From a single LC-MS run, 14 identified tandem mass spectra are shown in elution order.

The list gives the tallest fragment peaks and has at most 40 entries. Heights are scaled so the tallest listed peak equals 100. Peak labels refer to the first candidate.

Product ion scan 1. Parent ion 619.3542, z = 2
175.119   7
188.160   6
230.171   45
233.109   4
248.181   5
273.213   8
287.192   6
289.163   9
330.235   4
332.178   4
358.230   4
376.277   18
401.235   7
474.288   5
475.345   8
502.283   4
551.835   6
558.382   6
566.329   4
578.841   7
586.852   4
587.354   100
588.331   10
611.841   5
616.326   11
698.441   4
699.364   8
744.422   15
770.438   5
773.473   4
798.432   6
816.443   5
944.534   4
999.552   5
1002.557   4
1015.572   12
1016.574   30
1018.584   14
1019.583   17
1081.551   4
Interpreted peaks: 376.277 is y(1) | 475.345 is y(2) | 287.192 is b(1) | 401.235 is b(2) | 502.283 is b(3) | 616.326 is b(4) | 558.382 is y(3)-64 | 773.473 is y(5)-64 | 699.364 is b(5)-64 | 798.432 is b(6)-64 | 474.288 is a(3) | 588.331 is a(4) | 587.354 is precursor-64^2 | 230.171 is tag ion
Sequence: [TMT6plex]-GNTNM[Oxidation]VK[TMT6plex]
Confidence: 90%

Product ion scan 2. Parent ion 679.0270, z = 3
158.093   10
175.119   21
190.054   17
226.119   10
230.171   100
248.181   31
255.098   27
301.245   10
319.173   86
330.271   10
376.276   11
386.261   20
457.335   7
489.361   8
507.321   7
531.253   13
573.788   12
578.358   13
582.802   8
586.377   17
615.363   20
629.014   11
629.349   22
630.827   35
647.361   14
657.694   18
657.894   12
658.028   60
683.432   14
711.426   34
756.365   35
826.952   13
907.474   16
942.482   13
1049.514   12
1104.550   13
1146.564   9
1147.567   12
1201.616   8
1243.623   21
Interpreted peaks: 175.119 is y(1) | 319.173 is y(3) | 531.253 is y(5) | 756.365 is y(7) | 630.827 is y(12)^2 | 190.054 is b(1) | 158.093 is y(1)-17 | 1049.514 is y(10)-17 | 1146.564 is y(11)-17 | 573.788 is y(11)-17^2 | 1243.623 is y(12)-17 | 255.098 is b(2)-64 | 711.426 is b(4)-64 | 657.694 is precursor-64^3 | 586.377 is int. EVK[TMT6plex] | 683.432 is int. EVK[TMT6plex]P | 230.171 is tag ion | 1147.567 is y(11)-17 isotope
Sequence: [Acetyl]-M[Oxidation]EVK[TMT6plex]PPPGRPQPDSGR
Confidence: 90%

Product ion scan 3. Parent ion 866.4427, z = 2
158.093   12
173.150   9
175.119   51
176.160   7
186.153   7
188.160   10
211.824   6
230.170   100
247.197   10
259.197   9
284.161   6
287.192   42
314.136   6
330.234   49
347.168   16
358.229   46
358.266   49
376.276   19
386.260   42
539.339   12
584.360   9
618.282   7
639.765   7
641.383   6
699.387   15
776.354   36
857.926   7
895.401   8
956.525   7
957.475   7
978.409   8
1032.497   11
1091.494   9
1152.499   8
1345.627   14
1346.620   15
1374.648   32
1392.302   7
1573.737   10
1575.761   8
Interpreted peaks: 175.119 is y(1) | 347.168 is y(3) | 618.282 is y(6) | 776.354 is y(8) | 978.409 is y(10) | 1091.494 is y(11) | 1374.648 is y(14) | 358.229 is b(1) | 641.383 is b(4) | 956.525 is b(7) | 158.093 is y(1)-17 | 330.234 is a(1) | 857.926 is precursor-17^2 | 284.161 is int. PSV | 230.170 is tag ion
Sequence: [TMT6plex]-QPSVISDASAAEGDR
Confidence: 99%

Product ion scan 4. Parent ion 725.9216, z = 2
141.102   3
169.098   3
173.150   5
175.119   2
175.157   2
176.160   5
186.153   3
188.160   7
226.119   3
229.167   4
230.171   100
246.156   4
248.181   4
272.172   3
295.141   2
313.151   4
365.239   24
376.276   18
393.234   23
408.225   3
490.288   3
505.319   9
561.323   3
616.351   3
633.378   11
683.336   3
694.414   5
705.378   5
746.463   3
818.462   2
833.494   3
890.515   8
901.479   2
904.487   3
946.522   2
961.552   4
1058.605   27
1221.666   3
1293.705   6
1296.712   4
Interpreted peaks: 376.276 is y(1) | 505.319 is y(2) | 633.378 is y(3) | 746.463 is y(4) | 833.494 is y(5) | 890.515 is y(6) | 961.552 is y(7) | 1058.605 is y(8) | 393.234 is b(1) | 490.288 is b(2) | 561.323 is b(3) | 705.378 is b(5) | 818.462 is b(6) | 946.522 is b(7) | 616.351 is y(3)-17 | 365.239 is a(1) | 141.102 is int. PA-28 | 169.098 is int. PA | 226.119 is int. PAG | 313.151 is int. PAGS | 230.171 is tag ion
Sequence: [TMT6plex]-YPAGSLQEK[TMT6plex]
Confidence: 99%

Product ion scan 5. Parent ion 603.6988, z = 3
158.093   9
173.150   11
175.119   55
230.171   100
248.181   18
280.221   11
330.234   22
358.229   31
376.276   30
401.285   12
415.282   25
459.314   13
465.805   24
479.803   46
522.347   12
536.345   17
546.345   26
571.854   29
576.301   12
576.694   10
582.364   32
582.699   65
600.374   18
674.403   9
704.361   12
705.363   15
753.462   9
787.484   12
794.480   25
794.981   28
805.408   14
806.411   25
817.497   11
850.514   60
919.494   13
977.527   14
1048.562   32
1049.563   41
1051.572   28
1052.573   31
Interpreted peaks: 376.276 is y(1) | 415.282 is b(3)^2 | 479.803 is b(4)^2 | 536.345 is b(5)^2 | 600.374 is b(6)^2 | 459.314 is y(2)-64 | 546.345 is y(3)-64 | 674.403 is y(4)-64 | 787.484 is y(5)-64 | 582.364 is precursor-64^3 | 230.171 is tag ion | 582.699 is precursor-64^3 isotope
Sequence: [TMT6plex]-K[TMT6plex]LEELQSM[Oxidation]K[TMT6plex]
Confidence: 90%

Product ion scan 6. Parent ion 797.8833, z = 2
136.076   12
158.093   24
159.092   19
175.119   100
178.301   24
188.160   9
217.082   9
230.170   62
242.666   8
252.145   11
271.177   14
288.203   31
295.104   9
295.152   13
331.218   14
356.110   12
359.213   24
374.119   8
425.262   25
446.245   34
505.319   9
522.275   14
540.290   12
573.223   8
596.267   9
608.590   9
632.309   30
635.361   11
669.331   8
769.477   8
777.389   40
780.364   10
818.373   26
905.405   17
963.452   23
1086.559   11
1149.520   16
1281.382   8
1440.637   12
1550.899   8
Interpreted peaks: 175.119 is y(1) | 288.203 is y(2) | 777.389 is y(6) | 963.452 is y(8) | 1149.520 is y(10) | 331.218 is b(1) | 446.245 is b(2) | 632.309 is b(4) | 818.373 is b(6) | 905.405 is b(7) | 158.093 is y(1)-17 | 271.177 is y(2)-17 | 217.082 is int. SE | 159.092 is immonium W | 230.170 is tag ion
Sequence: [TMT6plex]-TDADADSWSEIR
Confidence: 99%

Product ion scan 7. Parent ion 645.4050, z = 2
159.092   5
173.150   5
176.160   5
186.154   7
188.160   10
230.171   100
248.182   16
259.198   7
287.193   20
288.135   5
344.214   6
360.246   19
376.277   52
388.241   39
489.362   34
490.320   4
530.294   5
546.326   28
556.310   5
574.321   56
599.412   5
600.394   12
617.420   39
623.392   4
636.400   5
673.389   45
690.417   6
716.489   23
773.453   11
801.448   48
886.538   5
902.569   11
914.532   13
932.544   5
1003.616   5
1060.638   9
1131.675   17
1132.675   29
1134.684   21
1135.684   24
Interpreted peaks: 376.277 is y(1) | 489.362 is y(2) | 617.420 is y(3) | 716.489 is y(4) | 902.569 is y(5) | 1003.616 is y(6) | 287.193 is b(1) | 388.241 is b(2) | 574.321 is b(3) | 673.389 is b(4) | 801.448 is b(5) | 914.532 is b(6) | 599.412 is y(3)-18 | 600.394 is y(3)-17 | 556.310 is b(3)-18 | 259.198 is a(1) | 360.246 is a(2) | 546.326 is a(3) | 773.453 is a(5) | 886.538 is a(6) | 636.400 is precursor-18^2 | 288.135 is int. TW | 159.092 is immonium W | 230.171 is tag ion
Sequence: [TMT6plex]-GTWVQLK[TMT6plex]
Confidence: 99%

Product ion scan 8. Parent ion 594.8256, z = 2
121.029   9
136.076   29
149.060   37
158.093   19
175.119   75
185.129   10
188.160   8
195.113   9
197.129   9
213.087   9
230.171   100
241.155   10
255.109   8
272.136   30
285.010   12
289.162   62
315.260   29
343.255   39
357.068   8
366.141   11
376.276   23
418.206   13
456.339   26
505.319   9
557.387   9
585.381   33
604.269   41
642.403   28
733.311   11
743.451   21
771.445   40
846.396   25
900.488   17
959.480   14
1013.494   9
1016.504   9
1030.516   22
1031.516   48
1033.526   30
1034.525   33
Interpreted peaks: 175.119 is y(1) | 289.162 is y(2) | 418.206 is y(3) | 604.269 is y(5) | 733.311 is y(6) | 846.396 is y(7) | 343.255 is b(1) | 456.339 is b(2) | 585.381 is b(3) | 642.403 is b(4) | 771.445 is b(5) | 900.488 is b(6) | 158.093 is y(1)-17 | 272.136 is y(2)-17 | 315.260 is a(1) | 557.387 is a(3) | 743.451 is a(5) | 230.171 is tag ion
Sequence: [TMT6plex]-LLEGEENR
Confidence: 99%

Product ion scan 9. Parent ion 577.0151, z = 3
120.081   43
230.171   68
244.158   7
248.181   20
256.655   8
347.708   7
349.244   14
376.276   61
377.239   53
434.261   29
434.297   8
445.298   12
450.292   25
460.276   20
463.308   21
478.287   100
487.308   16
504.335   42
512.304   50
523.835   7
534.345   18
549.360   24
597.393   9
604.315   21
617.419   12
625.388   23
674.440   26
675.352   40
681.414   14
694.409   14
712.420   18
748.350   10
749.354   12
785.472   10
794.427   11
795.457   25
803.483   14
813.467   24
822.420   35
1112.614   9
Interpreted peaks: 376.276 is y(1) | 504.335 is y(2) | 617.419 is y(3) | 674.440 is y(4) | 803.483 is y(5) | 512.304 is b(3) | 625.388 is b(4) | 712.420 is b(5) | 813.467 is b(6) | 1112.614 is b(9) | 487.308 is y(2)-17 | 244.158 is y(2)-17^2 | 785.472 is y(5)-18 | 694.409 is b(5)-18 | 795.457 is b(6)-18 | 597.393 is a(4) | 230.171 is tag ion
Sequence: [TMT6plex]-GPQLSTLEGLQK[TMT6plex]
Confidence: 99%
Likely co-fragmented peptide: [TMT6plex]-STGEAFVQFASK[TMT6plex], charge 3, m/z 577.32; its peaks: 463.308 is y(2) | 534.345 is y(3) | 604.315 is b(4) | 675.352 is b(5) | 681.414 is y(4) | 822.420 is b(6)

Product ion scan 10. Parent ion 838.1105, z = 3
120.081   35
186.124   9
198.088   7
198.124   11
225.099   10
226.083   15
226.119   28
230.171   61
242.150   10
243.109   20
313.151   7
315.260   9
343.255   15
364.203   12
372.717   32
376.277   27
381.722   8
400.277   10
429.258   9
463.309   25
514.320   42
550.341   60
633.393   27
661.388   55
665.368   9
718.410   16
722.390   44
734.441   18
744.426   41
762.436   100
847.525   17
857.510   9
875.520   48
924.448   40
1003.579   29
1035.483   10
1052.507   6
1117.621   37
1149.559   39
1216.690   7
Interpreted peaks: 376.277 is y(1) | 463.309 is y(2) | 550.341 is y(3) | 665.368 is y(4) | 722.390 is y(5) | 924.448 is y(7) | 1052.507 is y(8) | 1149.559 is y(9) | 343.255 is b(1) | 400.277 is b(2) | 514.320 is b(3) | 661.388 is b(4) | 762.436 is b(5) | 875.520 is b(6) | 1003.579 is b(7) | 1117.621 is b(8) | 1216.690 is b(9) | 1035.483 is y(8)-17 | 744.426 is b(5)-18 | 857.510 is b(6)-18 | 315.260 is a(1) | 633.393 is a(4) | 734.441 is a(5) | 847.525 is a(6) | 198.124 is int. PQ-28 | 226.119 is int. PQ | 242.150 is int. IQ | 243.109 is int. QN | 313.151 is int. PQS | 120.081 is immonium F | 230.171 is tag ion
Sequence: [TMT6plex]-IGNFTIQNVFPQSDGDSSK[TMT6plex]
Confidence: 99%

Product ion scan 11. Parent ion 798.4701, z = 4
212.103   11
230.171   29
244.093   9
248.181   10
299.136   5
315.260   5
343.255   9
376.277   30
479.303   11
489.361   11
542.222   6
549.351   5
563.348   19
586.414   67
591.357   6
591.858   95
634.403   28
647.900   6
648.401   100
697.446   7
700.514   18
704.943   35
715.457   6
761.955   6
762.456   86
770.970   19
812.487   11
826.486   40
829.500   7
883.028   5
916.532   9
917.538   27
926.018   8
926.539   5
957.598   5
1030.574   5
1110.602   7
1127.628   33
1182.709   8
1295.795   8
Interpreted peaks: 376.277 is y(1) | 489.361 is y(2) | 586.414 is y(3) | 715.457 is y(4) | 829.500 is y(5) | 916.532 is y(6) | 1030.574 is y(7) | 1127.628 is y(8) | 343.255 is b(1) | 700.514 is b(2) | 957.598 is b(4) | 479.303 is b(4)^2 | 563.348 is b(6)^2 | 1182.709 is b(7) | 591.858 is b(7)^2 | 1295.795 is b(8) | 648.401 is b(8)^2 | 704.943 is b(9)^2 | 762.456 is b(10)^2 | 826.486 is b(11)^2 | 883.028 is b(12)^2 | 926.539 is b(13)^2 | 697.446 is y(4)-18 | 1110.602 is y(8)-17 | 917.538 is b(13)-18^2 | 315.260 is a(1) | 212.103 is int. PN | 244.093 is int. DQ | 299.136 is int. PNS | 542.222 is int. PNSNE | 230.171 is tag ion
Sequence: [TMT6plex]-LK[TMT6plex]PC[Carbamidomethyl]PAGIIDQLSVIPNSNEPLK[TMT6plex]
Confidence: 99%

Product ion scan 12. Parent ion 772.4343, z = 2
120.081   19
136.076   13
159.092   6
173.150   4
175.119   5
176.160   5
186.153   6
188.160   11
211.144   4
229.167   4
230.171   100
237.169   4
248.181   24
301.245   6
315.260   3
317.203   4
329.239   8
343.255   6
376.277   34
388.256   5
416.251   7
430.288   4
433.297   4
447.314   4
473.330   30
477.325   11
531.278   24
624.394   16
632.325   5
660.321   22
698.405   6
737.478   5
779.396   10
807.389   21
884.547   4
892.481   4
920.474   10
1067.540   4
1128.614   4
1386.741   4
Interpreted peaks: 376.277 is y(1) | 477.325 is y(2) | 624.394 is y(3) | 737.478 is y(4) | 884.547 is y(5) | 1128.614 is y(7) | 416.251 is b(1) | 531.278 is b(2) | 660.321 is b(3) | 807.389 is b(4) | 920.474 is b(5) | 1067.540 is b(6) | 388.256 is a(1) | 632.325 is a(3) | 779.396 is a(4) | 892.481 is a(5) | 120.081 is immonium F | 159.092 is immonium W | 230.171 is tag ion
Sequence: [TMT6plex]-WDEFIFTK[TMT6plex]
Confidence: 99%

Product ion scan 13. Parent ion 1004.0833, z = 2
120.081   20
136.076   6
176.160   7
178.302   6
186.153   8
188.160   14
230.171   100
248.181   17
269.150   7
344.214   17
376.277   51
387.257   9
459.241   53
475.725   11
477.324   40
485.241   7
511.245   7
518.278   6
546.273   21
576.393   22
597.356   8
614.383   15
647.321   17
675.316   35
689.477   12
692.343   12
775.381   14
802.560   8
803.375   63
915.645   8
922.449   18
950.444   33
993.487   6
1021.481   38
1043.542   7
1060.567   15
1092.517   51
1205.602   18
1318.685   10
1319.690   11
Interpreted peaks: 376.277 is y(1) | 477.324 is y(2) | 576.393 is y(3) | 689.477 is y(4) | 802.560 is y(5) | 915.645 is y(6) | 344.214 is b(1) | 459.241 is b(2) | 546.273 is b(3) | 675.316 is b(4) | 803.375 is b(5) | 950.444 is b(6) | 1021.481 is b(7) | 1092.517 is b(8) | 1205.602 is b(9) | 1318.685 is b(10) | 518.278 is a(3) | 647.321 is a(4) | 775.381 is a(5) | 922.449 is a(6) | 993.487 is a(7) | 120.081 is immonium F | 230.171 is tag ion | 1319.690 is b(10) isotope
Sequence: [TMT6plex]-NDSEQFAALLLVTK[TMT6plex]
Confidence: 99%

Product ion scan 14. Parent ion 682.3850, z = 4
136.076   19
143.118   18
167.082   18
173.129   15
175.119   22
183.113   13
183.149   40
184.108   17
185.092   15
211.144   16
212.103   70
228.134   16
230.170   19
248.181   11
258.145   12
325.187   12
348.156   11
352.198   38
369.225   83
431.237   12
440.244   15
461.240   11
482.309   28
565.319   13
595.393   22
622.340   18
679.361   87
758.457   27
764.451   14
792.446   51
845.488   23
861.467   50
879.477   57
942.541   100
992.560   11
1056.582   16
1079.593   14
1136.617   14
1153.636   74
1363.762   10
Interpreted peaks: 175.119 is y(1) | 369.225 is y(3) | 482.309 is y(4) | 595.393 is y(5) | 758.457 is y(6) | 845.488 is y(7) | 942.541 is y(8) | 1056.582 is y(9) | 1153.636 is y(10) | 565.319 is b(3) | 622.340 is b(4) | 679.361 is b(5) | 792.446 is b(6) | 879.477 is b(7) | 992.560 is b(8) | 1079.593 is b(9) | 1136.617 is b(10) | 352.198 is y(3)-17 | 861.467 is b(7)-18 | 764.451 is a(6) | 1363.762 is precursor^2 | 167.082 is int. PS-18 | 183.149 is int. PL-28 | 184.108 is int. NP-28 | 185.092 is int. PS | 211.144 is int. PL | 212.103 is int. NP | 228.134 is int. LN | 258.145 is int. GLS | 325.187 is int. LNP | 348.156 is int. PSY | 461.240 is int. PSYL | 136.076 is immonium Y | 230.170 is tag ion
Sequence: [TMT6plex]-FSTGGLSISGLNPLPNPSYLLPPR
Confidence: 99%

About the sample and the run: Source organism: Mus musculus. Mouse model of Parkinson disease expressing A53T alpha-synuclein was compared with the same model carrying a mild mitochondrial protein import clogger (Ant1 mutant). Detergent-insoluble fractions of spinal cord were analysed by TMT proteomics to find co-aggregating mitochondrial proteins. Sample details: material: spinal cord, Triton X-100 insoluble fraction; extract: 0.5% Triton X-100 insoluble fraction. Proteins were proteolysed with trypsin. Data acquired on Orbitrap Fusion Lumos.